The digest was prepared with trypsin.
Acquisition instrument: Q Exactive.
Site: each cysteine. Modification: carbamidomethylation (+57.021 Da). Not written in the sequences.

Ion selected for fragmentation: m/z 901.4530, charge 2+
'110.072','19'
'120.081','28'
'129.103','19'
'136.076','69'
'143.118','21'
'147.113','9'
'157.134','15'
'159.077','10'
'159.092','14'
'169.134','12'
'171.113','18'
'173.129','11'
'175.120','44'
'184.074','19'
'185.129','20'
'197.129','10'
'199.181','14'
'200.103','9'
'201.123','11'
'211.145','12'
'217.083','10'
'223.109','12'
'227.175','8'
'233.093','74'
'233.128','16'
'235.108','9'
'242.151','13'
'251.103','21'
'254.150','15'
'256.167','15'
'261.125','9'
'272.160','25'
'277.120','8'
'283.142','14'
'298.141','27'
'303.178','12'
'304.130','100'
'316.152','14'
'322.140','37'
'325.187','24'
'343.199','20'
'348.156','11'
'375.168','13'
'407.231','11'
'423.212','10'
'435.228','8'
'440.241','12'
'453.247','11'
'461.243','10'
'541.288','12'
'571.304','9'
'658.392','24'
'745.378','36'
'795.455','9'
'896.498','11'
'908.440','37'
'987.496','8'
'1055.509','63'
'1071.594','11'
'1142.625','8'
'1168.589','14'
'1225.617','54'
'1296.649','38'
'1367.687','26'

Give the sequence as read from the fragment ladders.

Precursor neutral mass is 1800.891 Da (m/z 901.4530, charge state 2+).

y fragments, read from the C-terminus, starting with one water and one proton (19.018):
y1 175.120: +156.102 = R
y2 303.178: +128.058 = Q
y3 440.241: +137.063 = H
y4 541.288: +101.047 = T
y6 745.378: +204.090 = possibly F + G (order not shown)
y7 908.440: +163.062 = Y
y8 1055.509: +147.069 = F
y9 1168.589: +113.080 = L/I
y10 1225.617: +57.028 = G
y11 1296.649: +71.032 = A
y12 1367.687: +71.038 = A
From the end of the y ladder to the whole peptide (MH+): 434.21 = an unassigned stretch

The b ladder begins at 1.007 (a proton) and is read from the N-terminus:
b2 251.103: +250.096 = possibly S + Y (order not shown)
b3 322.140: +71.037 = A
b4 435.228: +113.088 = L/I

The steps fix [250.096]ALAAGLFY[204.090]THQR, where a mass stands for residues that they leave open. Read L as L or I.

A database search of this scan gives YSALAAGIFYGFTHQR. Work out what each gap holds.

- YS: calculated 250.095, observed 250.096
- GF: calculated 204.090, observed 204.090
Calculated mass 1800.895 Da; observed 1800.891 Da.

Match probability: 99%
What each peak is:
110.072,imm(H)
120.081,imm(F)
136.076,imm(Y)
143.118,GI-28 internal
157.134,AL-28 internal
159.077,SA internal
171.113,GI internal
175.120,y1
185.129,AL internal
200.103,AAG internal
223.109,a2
233.093,b2-18
242.151,AGI internal
251.103,b2
254.150,SAL-18 internal
256.167,ALA internal
272.160,SAL internal
303.178,y2
304.130,b3-18
322.140,b3
343.199,SALA internal
407.231,a4
423.212,y3-17
435.228,b4
440.241,y3
541.288,y4
745.378,y6
908.440,y7
1055.509,y8
1168.589,y9
1225.617,y10
1296.649,y11
1367.687,y12